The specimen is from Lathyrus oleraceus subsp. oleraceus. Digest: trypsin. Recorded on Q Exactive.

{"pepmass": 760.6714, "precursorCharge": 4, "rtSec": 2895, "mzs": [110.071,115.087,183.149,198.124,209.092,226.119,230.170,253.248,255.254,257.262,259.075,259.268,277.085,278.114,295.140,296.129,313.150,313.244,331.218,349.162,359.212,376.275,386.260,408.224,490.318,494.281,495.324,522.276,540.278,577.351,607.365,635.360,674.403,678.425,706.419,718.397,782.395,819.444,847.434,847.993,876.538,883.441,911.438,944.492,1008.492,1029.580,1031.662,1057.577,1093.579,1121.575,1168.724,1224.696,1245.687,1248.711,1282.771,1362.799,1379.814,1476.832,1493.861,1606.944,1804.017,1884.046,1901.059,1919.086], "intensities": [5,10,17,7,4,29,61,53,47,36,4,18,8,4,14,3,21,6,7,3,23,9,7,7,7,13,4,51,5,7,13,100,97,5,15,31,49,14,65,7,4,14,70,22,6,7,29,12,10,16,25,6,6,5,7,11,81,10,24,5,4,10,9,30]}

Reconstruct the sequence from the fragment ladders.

A neutral mass of 3038.656 Da follows from the precursor at m/z 760.6714 with charge 4+.

Series: y; read from: C-terminus; start: water plus a proton (19.018):
y1 376.275: +357.257 = K(+229.16)
y2 490.318: +114.043 = N
y3 577.351: +87.033 = S
y4 674.403: +97.052 = P
y5 1031.662: +357.259 = K(+229.16)
y6 1168.724: +137.062 = H
y7 1282.771: +114.047 = N
y8 1379.814: +97.043 = P
y9 1493.861: +114.047 = N
y10 1606.944: +113.083 = L/I
y(n) 1919.086: +312.142 = a gap that this step does not resolve
MH+ - last y ion: 1120.58 = a gap that this step does not resolve

b ladder (N-terminus first), start = proton (1.007):
b1 359.212: +358.205 = E with the terminal +229.16
b2 522.276: +163.064 = Y
b3 635.360: +113.084 = L/I
b4 782.395: +147.035 = M(+15.99)
b5 911.438: +129.043 = E
b6 1008.492: +97.054 = P
b7 1121.575: +113.083 = L/I

Together the steps give [TMT6plex]-EYLM[Oxidation]EPL{312.142}LNPNHK[TMT6plex]PSNK[TMT6plex], with each open stretch written as its mass. Each L may be isoleucine.

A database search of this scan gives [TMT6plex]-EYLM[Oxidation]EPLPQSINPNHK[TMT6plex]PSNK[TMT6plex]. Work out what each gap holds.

PQS weighs 312.143, for the gap of 312.142.
Calculated mass 3038.647 Da; observed 3038.656 Da.

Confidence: 99%
Peaks accounted for: 635.360 = b3; 674.403 = y4; 1379.814 = y8; 911.438 = b5; 847.434 = b5-CH4SO; 230.170 = whole tag; 522.276 = b2; 782.395 = b4; 718.397 = b4-CH4SO; 1919.086 = y13; 226.119 = internal PQ; 1031.662 = y5; 1168.724 = y6; 1493.861 = y9; 359.212 = b1; 944.492 = b6-CH4SO; 313.150 = internal PQS; 1121.575 = b7; 706.419 = internal PNHK[TMT6plex]; 295.140 = internal PQS-H2O; 883.441 = a5; 607.365 = a3; 494.281 = a2; 1057.577 = b7-CH4SO; 1362.799 = y8-NH3; 1093.579 = a7; 1476.832 = y9-NH3; 1901.059 = y13-H2O; 376.275 = y1; 277.085 = internal M[Oxidation]E; 198.124 = internal PQ-CO; 577.351 = y3; 1282.771 = y7; 490.318 = y2; 331.218 = a1; 1008.492 = b6; 110.071 = immonium H; 540.278 = internal PQSIN; 1606.944 = y10; 259.075 = internal M[Oxidation]E-H2O; 495.324 = internal HK[TMT6plex]; 1804.017 = y12-H2O; 349.162 = internal PNH